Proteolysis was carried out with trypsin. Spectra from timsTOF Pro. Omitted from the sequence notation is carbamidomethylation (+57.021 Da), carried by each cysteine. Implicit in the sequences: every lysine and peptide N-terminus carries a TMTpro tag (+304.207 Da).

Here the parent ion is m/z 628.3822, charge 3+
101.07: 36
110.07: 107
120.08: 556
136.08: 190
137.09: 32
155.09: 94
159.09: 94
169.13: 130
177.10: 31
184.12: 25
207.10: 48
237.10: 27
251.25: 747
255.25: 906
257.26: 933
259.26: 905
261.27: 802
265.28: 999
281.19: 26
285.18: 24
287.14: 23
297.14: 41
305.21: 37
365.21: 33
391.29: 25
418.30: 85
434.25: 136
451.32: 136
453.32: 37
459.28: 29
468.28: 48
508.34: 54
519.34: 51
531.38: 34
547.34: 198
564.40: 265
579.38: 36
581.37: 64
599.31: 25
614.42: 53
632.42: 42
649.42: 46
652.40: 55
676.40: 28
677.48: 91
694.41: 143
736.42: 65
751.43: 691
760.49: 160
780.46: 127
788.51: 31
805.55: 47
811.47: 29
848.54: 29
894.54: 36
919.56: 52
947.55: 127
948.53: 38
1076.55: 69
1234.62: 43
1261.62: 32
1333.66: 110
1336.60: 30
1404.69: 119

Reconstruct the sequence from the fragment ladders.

The precursor ion (m/z 628.3822, charge 3+) has a neutral mass of 1882.125 Da.

Stepping through the y ions from the C-terminus, beginning from water plus a proton (19.018):
y1 451.32: +432.30 = K(+304.21)
y2 564.40: +113.08 = L/I
y3 677.48: +113.08 = L/I
y4 805.55: +128.07 = Q
From the final y ion to the whole peptide (MH+): 1077.58 = a stretch that the mass alone does not identify

The b ions, taken from the N-terminus, build up from a proton (1.007):
b1 434.25: +433.24 = E with the terminal +304.21
b2 547.34: +113.09 = L/I
b3 694.41: +147.07 = F
b4 751.43: +57.02 = G
b6 947.55: +196.12 = a mass that would fit P + V

From b 947.55, y 805.55 and the neutral mass: 131.04 = M

From these steps alone: ELFG<gap 196.12>MQLLK. I and L are not distinguished.

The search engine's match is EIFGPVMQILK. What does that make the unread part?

Gap 196.12 -> PV (196.121)
The whole peptide comes to 1882.125 Da, against 1882.125 measured.

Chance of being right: 99%
Peak assignments:
mz,ion
751.43,b4
120.08,imm. F
564.40,y2
547.34,b2
694.41,b3
451.32,y1
434.25,b1
947.55,b6
677.48,y3
919.56,y5-NH3
519.34,a2
805.55,y4
305.21,tag ion
101.07,imm. Q
788.51,y4-NH3
676.40,b3-H2O